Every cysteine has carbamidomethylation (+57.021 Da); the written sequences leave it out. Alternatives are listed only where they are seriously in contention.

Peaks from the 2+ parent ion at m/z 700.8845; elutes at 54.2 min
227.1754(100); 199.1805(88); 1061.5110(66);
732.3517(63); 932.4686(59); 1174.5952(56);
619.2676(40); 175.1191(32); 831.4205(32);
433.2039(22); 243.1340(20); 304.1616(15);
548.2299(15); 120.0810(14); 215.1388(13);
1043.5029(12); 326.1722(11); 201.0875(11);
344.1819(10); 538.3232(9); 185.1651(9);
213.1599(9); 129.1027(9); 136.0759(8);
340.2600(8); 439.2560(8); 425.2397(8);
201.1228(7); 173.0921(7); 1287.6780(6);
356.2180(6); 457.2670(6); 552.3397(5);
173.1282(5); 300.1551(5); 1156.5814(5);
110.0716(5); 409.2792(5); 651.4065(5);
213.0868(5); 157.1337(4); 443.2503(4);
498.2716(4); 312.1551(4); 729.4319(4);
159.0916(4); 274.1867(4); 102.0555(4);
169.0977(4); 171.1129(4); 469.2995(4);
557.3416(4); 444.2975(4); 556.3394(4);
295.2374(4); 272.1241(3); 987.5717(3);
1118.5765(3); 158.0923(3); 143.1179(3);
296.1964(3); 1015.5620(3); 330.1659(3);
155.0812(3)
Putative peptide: ILIETVLADEER
Reliability: 99%
Lower-ranked matches: none found
Elemental formula: C61H105N15O22 | Calculated monoisotopic mass: 1399.7559 Da | Precursor error: -1.0 ppm | Share of listed intensity explained: 83% | Cleavages seen: 11 of 11 | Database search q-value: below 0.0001 | Source protein: Bacterioferritin (FRAAL1472, Q0RQP5) | Position in protein: 119-130 | Measured neutral mass: 1399.754 Da
Fragment ions:
* 227.1754 = b2
* 199.1805 = a2
* 1061.5110 = y9
* 732.3517 = y6
* 932.4686 = y8
* 1174.5952 = y10
* 619.2676 = y5
* 175.1191 = y1
* 831.4205 = y7
* 433.2039 = y3
* 243.1340 = internal IE
* 304.1616 = y2
* 548.2299 = y4
* 215.1388 = internal IE-CO
* 1043.5029 = y9-H2O
* 326.1722 = internal IET-H2O
* 344.1819 = internal IET
* 185.1651 = internal VL-CO
* 213.1599 = internal VL
* 340.2600 = b3
* 201.1228 = internal TV
* 1287.6780 = y11
* 356.2180 = internal LIE
* 457.2670 = internal LIET
* 552.3397 = b5-H2O
* 173.1282 = internal TV-CO
* 300.1551 = internal LAD
* 1156.5814 = y10-H2O
* 651.4065 = b6-H2O
* 443.2503 = internal IETV
* 312.1551 = internal ETV-H2O
* 102.0555 = Imm-E
* 469.2995 = b4
* 158.0923 = y1-NH3
* 330.1659 = internal ETV

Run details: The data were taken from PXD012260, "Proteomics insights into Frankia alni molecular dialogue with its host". Organism(s): Frankia alni ACN14a. Sample details: strain: ACN14a. Proteins were digested with trypsin. The data come from Q Exactive.